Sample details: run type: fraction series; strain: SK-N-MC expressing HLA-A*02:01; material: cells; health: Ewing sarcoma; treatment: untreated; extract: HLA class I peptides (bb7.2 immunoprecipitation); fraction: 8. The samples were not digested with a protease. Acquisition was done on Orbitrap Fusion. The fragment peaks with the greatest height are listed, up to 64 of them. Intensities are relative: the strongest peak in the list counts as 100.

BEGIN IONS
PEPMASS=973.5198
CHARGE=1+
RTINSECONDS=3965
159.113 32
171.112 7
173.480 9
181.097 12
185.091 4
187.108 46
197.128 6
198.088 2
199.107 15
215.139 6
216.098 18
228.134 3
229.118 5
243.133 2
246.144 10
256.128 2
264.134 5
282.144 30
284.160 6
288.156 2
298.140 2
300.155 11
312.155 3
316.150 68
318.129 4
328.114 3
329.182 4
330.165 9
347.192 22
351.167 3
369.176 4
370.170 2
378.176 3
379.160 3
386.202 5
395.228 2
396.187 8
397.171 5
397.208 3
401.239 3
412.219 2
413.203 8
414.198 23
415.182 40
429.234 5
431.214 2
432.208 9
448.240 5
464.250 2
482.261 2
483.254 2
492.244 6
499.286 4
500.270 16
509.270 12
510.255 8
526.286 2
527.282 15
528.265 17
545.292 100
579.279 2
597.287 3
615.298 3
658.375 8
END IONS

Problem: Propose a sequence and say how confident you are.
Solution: SVEIPTTNL
Assignment confidence: 99%

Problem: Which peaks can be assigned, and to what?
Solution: 159.113 a2, 171.112 int PT-CO, 181.097 int PT-H2O, 187.108 b2, 198.088 int TN-H2O, 199.107 int PT, 215.139 int EI-CO, 216.098 int TN, 228.134 y2-H2O, 229.118 int VE, 243.133 int EI, 246.144 y2, 282.144 int PTT-H2O, 288.156 a3, 300.155 int PTT, 316.150 b3, 329.182 y3-H2O, 347.192 y3, 401.239 a4, 414.198 int PTTN, 429.234 b4, 431.214 y4-NH3, 448.240 y4, 526.286 b5, 527.282 y5-H2O, 528.265 y5-NH3, 545.292 y5, 658.375 y6

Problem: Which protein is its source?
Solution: Zinc finger protein 292 (ZNF292, O60281), residues 1661 to 1669.

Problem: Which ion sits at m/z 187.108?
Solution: m/z 187.108: b2, the first 2 residues (SV), charge 1+.

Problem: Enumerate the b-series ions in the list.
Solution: b2, b3, b4 and b5.